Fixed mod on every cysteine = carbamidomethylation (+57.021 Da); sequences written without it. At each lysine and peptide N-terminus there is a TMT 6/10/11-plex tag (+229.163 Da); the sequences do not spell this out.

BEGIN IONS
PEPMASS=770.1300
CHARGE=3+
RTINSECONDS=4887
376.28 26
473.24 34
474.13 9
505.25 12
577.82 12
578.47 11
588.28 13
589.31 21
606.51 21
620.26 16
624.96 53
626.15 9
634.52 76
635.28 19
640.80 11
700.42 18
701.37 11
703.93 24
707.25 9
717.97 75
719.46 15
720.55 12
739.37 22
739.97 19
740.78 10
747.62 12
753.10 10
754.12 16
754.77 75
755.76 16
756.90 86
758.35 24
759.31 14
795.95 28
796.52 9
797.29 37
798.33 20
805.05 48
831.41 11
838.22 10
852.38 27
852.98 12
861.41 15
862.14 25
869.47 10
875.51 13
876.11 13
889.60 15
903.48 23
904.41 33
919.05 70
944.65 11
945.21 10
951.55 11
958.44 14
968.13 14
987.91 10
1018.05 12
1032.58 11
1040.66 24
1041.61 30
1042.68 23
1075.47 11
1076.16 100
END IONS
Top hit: STYTDKLPLMINPK
Est. probability: 99%
Mods: only the fixed ones; Mass error: +8.7 ppm; Matched intensity: 32%; Bonds covered: 8 of 13
Peak annotations: 376.28 y1; 473.24 y2; 474.13 y2 13C; 577.82 y8²⁺ or b6²⁺; 634.52 b7²⁺; 700.42 y4; 701.37 y4 13C; 739.37 b9²⁺; 756.90 y9²⁺; 797.29 b5; 798.33 b5 13C; 805.05 b10²⁺; 831.41 y5; 861.41 b11²⁺; 944.65 y6; 1041.61 y7; 1042.68 y7 13C

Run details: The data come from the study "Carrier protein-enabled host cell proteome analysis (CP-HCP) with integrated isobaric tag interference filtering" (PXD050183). The sample originates from Escherichia coli. Sample details: strain: DH5-alpha; material: cell lysate digest; medium: LB broth. Enzyme used for proteolysis: trypsin. MS/MS on Orbitrap Fusion, fragmentation by CID. Fragment masses are of low resolution, good to about 0.5 m/z.